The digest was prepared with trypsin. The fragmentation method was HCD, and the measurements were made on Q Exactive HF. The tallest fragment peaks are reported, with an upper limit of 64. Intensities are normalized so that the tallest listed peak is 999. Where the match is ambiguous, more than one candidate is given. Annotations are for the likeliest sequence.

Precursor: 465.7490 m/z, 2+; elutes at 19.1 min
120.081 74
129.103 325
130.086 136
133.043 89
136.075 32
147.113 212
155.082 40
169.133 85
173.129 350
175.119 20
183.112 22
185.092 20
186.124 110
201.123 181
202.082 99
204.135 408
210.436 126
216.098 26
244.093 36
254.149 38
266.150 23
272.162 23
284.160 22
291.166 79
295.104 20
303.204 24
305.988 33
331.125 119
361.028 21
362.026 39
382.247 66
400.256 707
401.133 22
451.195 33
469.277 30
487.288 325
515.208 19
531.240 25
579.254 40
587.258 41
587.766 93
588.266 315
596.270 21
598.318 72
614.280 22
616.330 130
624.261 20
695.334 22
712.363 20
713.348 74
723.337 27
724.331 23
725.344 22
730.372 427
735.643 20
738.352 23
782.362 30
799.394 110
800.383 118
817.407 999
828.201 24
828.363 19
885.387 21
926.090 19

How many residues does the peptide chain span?
Its length is 9 residues.

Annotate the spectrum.
147.11 [y1 +K], 204.14 [y2 +G], 303.20 [y3 +V], 400.26 [y4 +P], 487.29 [y5 +S], 616.33 [y6 +E], 730.37 [y7 +N], 817.41 [y8 +S], 201.12 [b2 +IS], 531.24 [b5 +NES], 129.10 [y1-18], 130.09 [y1-17], 186.12 [y2-18], 382.25 [y4-18], 469.28 [y5-18], 598.32 [y6-18], 712.36 [y7-18], 713.35 [y7-17], 799.39 [y8-18], 800.38 [y8-17], 183.11 [b2-18], 173.13 [a2], 185.09 [int. SP], 202.08 [int. SN], 216.10 [int. NE-28], 244.09 [int. NE], 254.15 [int. PVG], 266.15 [int. SPV-18], 284.16 [int. SPV], 331.13 [int. SNE]

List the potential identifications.
ISNESPVGK, probability 0.99